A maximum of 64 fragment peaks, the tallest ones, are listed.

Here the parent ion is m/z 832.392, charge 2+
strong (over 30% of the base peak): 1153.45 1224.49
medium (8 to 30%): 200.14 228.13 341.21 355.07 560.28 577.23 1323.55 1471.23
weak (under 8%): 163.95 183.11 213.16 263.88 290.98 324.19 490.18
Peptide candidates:
- QVLVAPGNAGTAC(cys)SEK - 35%
Measured neutral mass: 1662.769 Da
Annotated peaks:
* 1153.45 = y11
* 577.23 = y11(2+)
* 1224.49 = y12
* 1323.55 = y13
* 228.13 = b2
* 341.21 = b3
* 324.19 = b3-17
* 200.14 = a2
* 213.16 = internal-VL

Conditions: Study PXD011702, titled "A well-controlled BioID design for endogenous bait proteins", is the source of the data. The material is from Homo sapiens. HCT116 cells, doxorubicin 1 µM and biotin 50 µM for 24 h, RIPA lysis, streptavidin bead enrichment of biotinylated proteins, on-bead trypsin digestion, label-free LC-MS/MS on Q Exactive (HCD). Sample details: strain: HCT116; material: cells; treatment: doxorubicin and biotin; dose: doxorubicin 1 µM; biotin 50 µM; time: 24 h; medium: McCoy's 5A with dialyzed FBS; extract: streptavidin enrichment of biotinylated proteins. The peptides result from digestion with trypsin. Which instrument? Q Exactive. Fragment peaks have been charge-reduced to 1+ wherever their charge could be determined.